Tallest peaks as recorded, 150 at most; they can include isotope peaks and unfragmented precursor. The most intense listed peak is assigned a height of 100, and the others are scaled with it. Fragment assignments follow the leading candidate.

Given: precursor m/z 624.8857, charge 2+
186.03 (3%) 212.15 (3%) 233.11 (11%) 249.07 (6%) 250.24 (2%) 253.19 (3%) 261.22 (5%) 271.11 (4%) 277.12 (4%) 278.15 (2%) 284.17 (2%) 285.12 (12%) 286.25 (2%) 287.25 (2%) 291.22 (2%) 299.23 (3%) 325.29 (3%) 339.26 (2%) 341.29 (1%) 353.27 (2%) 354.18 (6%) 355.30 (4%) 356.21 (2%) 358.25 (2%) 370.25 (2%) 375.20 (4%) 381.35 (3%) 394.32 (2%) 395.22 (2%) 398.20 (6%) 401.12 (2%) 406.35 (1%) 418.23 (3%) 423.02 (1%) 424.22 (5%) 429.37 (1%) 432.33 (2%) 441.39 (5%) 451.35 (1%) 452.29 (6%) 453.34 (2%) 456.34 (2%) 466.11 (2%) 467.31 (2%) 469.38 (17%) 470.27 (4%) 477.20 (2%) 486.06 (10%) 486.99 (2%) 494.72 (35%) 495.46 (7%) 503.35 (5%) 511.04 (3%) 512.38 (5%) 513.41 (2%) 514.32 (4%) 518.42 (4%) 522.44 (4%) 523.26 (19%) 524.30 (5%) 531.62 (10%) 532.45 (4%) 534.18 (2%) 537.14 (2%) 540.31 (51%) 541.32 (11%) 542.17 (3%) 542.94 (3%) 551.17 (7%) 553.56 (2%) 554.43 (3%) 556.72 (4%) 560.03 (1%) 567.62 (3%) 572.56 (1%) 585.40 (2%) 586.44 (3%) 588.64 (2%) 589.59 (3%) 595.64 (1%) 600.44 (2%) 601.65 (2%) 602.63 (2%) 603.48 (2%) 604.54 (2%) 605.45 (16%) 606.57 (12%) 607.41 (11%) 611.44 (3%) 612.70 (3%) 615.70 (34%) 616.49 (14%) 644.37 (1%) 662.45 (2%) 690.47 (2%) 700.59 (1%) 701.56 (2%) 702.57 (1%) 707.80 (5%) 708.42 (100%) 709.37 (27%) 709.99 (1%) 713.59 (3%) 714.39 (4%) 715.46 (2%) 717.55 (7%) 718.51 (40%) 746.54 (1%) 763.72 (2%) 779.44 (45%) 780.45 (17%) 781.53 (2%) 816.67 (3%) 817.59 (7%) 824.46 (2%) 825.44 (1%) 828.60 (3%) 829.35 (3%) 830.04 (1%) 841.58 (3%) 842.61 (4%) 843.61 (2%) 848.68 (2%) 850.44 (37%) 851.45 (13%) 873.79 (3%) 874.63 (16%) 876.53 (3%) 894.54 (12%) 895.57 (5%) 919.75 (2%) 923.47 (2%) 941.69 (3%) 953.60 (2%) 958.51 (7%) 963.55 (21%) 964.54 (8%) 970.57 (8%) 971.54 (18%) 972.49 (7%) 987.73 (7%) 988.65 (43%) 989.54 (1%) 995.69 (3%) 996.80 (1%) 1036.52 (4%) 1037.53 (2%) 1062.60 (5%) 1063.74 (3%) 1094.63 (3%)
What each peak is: 291.22 -> y2 +K[Label:13C(6)15N(2)]K[Label:13C(6)15N(2)], 518.42 -> y4 +NI, 605.45 -> y5 +S, 718.51 -> y6 +L, 874.63 -> y8 +GV, 988.65 -> y9 +N, 494.72 -> y9(2+), 261.22 -> b2 +FI, 375.20 -> b3 +N, 432.33 -> b4 +G, 958.51 -> b9, 1094.63 -> b10 +K[Label:13C(6)15N(2)], 970.57 -> y9-18, 971.54 -> y9-17, 486.06 -> y9-18(2+), 514.32 -> b5-17, 714.39 -> b7-17, 233.11 -> a2, 615.70 -> precursor-18(2+), 715.46 -> b7-17+i, 972.49 -> y9-17+i, 989.54 -> y9+i
Proposed sequence: FINGVLSNIK[Label:13C(6)15N(2)]K[Label:13C(6)15N(2)]
Estimated probability: 0.99
Mods: a heavy SILAC label on K10 and a heavy SILAC label on K11; Molecular formula: C45[13C]12H97N11[15N]4O15; Precursor error: -0.3 ppm; Matched intensity: 27%; Bonds covered: 8 of 10; Taxon: Staphylococcus aureus; Observed mass: 1247.757 Da

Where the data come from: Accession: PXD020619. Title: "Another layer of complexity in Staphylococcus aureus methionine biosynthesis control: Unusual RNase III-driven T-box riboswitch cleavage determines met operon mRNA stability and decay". Organism: Staphylococcus aureus subsp. aureus str. Newman. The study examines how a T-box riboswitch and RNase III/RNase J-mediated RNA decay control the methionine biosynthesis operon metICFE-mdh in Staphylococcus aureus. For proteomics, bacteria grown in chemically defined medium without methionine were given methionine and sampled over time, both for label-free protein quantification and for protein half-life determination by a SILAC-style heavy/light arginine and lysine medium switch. Proteins were proteolysed with trypsin. Dissociation method: CID. Fragment m/z values are accurate only to about 0.5.